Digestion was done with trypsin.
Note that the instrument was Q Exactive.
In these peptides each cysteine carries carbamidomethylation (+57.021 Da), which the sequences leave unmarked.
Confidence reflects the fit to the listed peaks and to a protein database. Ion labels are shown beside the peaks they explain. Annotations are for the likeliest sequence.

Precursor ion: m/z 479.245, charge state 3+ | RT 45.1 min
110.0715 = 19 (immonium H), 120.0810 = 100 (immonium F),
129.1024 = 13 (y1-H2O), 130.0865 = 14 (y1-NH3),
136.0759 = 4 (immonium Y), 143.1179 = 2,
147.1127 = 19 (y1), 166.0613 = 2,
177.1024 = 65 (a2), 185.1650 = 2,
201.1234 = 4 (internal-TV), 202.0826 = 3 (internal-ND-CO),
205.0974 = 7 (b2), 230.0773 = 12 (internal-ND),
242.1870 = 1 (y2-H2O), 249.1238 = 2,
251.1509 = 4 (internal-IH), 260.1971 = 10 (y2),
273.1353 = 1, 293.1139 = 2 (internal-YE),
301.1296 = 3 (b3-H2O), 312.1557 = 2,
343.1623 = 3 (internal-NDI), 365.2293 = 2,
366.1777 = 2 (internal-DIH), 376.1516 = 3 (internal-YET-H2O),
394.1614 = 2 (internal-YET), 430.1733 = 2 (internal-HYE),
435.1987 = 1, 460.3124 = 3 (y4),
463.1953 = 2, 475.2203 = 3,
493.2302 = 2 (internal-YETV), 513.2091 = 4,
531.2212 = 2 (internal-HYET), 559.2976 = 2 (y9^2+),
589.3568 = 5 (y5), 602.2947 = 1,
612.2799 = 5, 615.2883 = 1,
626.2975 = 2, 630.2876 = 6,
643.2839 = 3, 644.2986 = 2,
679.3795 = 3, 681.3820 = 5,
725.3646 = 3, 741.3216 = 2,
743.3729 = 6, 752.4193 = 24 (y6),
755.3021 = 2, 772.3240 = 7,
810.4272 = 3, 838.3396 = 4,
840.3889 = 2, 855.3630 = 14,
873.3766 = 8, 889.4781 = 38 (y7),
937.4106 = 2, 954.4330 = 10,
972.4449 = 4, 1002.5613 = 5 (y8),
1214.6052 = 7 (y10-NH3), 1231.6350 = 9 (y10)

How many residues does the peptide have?
Length: 12 residues.

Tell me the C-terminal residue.
It is lysine (K).

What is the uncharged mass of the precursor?
Taking the proton mass 1.00728 off the m/z and then multiplying by 3 gives 1434.713 Da.

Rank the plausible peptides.
GFNDIHYETVIK
Est. probability: 0.99
Could also be: none